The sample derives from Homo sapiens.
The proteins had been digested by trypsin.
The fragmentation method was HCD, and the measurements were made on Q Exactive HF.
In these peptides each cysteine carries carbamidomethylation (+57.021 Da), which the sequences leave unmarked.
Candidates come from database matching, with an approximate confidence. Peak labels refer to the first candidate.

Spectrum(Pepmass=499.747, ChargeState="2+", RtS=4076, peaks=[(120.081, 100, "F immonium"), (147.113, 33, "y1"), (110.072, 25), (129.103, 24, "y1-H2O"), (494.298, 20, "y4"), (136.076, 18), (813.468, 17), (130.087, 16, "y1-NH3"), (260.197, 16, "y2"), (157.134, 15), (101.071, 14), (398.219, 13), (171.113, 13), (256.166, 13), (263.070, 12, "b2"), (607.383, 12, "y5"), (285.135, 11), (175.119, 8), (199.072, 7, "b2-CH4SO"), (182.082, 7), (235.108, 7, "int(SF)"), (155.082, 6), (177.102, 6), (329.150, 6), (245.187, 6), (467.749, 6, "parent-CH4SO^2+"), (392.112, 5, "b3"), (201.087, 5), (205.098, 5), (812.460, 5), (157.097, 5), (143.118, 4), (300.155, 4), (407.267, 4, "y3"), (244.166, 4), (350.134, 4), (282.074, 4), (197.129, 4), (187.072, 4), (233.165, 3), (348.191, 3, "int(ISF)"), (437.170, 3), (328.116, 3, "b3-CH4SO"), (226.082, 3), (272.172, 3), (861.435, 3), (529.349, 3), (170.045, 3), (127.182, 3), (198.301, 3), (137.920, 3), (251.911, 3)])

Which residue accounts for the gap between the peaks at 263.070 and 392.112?
Observed difference: 129.042. Matching residue: glutamate (E). Residue mass: 129.043.

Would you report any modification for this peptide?
Yes - oxidation on M1.

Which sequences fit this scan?
M[Oxidation]DEISFLK (0.99)

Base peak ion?
m/z 120.081: F immonium, the immonium ion of phenylalanine.

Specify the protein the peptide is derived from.
Neurofilament light polypeptide (NEFL, P07196), residues 217 to 224.

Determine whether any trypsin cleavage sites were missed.
None were missed.